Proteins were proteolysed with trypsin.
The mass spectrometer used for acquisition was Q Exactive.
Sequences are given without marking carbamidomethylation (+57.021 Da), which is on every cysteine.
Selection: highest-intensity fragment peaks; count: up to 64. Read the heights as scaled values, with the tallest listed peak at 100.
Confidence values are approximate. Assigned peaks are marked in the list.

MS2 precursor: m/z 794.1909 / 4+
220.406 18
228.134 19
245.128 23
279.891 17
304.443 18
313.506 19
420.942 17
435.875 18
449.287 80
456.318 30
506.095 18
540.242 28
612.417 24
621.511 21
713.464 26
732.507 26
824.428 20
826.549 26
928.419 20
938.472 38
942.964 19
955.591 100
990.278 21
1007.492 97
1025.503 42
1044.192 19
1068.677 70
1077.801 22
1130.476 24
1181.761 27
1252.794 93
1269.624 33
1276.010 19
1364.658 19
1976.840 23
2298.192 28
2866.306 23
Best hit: none found
Precursor neutral mass: 3172.734 Da